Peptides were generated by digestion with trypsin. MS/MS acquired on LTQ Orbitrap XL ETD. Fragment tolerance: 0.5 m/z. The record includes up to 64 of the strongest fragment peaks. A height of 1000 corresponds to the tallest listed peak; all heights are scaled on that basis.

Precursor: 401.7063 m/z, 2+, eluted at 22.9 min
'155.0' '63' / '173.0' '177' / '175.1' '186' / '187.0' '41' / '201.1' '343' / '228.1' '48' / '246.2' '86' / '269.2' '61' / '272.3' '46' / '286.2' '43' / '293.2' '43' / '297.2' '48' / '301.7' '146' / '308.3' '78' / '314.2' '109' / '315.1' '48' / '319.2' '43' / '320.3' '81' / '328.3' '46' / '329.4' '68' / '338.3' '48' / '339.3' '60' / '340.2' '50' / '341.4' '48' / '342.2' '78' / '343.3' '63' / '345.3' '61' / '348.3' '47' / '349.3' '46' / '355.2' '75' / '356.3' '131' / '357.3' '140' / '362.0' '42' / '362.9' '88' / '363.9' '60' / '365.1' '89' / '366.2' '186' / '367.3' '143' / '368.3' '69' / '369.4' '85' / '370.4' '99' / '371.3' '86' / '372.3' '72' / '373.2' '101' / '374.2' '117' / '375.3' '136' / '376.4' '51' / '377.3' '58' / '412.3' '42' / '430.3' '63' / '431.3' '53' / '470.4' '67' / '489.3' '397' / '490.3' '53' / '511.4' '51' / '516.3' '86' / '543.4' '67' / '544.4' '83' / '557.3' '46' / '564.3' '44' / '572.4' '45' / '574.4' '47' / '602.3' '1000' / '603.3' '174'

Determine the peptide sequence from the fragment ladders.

Charge 2+ and m/z 401.7063 put the neutral mass of the precursor at 801.398 Da.

Reading from the C-terminal end, the y series starts at water plus a proton (19.018):
y1 175.1: +156.1 = R
y2 246.2: +71.1 = A
y3 375.3: +129.1 = E
y4 489.3: +114.0 = N
y5 602.3: +113.0 = L/I
From the last y ion up to MH+: 200.1 = a gap that could be A + E, or L/I + S, or T + V

Reading the b ions from the N-terminus, with a proton (1.007) as the start:
b2 201.1: +200.1 = a gap that could be A + E, or L/I + S, or T + V
b3 314.2: +113.1 = L/I
b5 557.3: +243.1 = a gap that could be D + K/Q, or E + N, or G + W, or R + S
Last b ion to whole peptide (MH+, less water): 227.1 = a gap that could be A + R, or K/Q + V, or L/I + N

What the steps support is [200.1 Da]LNEAR; they leave the rest open. Mass does not tell L from I, so L stands for either.

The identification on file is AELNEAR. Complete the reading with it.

Gap 200.1 -> AE (200.080)
Its calculated mass is 801.398 Da, and the precursor gives 801.398.

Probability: 99%
Ion assignments: a2 at 173.0 | y1 at 175.1 | b2 at 201.1 | y2-H2O at 228.1 | y2 at 246.2 | a3 at 286.2 | y5++ at 301.7 | b3 at 314.2 | y3-H2O or y6-H2O++ at 357.3 | y6++ at 366.2 | y3 at 375.3 | y4 at 489.3 | y4 isotope at 490.3 | b5 at 557.3 | y5 at 602.3 | y5 isotope at 603.3